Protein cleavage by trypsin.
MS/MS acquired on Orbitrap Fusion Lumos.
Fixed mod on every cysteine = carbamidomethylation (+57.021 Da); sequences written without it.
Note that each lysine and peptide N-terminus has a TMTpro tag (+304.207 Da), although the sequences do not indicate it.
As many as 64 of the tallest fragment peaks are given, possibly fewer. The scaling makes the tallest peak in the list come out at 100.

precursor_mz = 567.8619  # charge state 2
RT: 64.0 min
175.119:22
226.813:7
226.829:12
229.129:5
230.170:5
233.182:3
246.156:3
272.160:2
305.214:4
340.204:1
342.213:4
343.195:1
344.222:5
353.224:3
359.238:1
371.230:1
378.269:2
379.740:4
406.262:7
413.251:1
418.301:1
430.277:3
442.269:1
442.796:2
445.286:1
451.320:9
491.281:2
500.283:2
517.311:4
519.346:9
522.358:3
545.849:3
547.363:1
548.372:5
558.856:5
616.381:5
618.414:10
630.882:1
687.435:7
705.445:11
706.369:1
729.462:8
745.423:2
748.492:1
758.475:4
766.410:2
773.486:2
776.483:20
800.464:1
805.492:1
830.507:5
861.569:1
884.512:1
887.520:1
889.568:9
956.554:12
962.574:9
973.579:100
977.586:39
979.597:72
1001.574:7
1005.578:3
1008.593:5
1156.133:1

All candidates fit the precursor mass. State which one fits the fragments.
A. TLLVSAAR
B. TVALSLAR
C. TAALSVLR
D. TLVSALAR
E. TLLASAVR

D = TLVSALAR. The counts of b and y ions that match are 7 for A, 7 for B, 3 for C, 13 for D and 5 for E.

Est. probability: 99%
Marked peaks: 175.119 y1, 776.483 b5, 705.445 b4, 618.414 b3, 519.346 b2, 889.568 b6, 729.462 y7, 687.435 b4-H2O, 406.262 b1, 558.856 p-H2O²⁺, 229.129 y2-NH3, 616.381 y6, 305.214 whole tag, 517.311 y5, 342.213 y3-NH3, 758.475 b5-H2O, 430.277 y4, 246.156 y2, 500.283 y5-NH3, 378.269 a1, 272.160 internal SAL, 413.251 y4-NH3, 343.195 internal SALA, 359.238 y3, 748.492 a5, 371.230 internal LVSA, 861.569 a6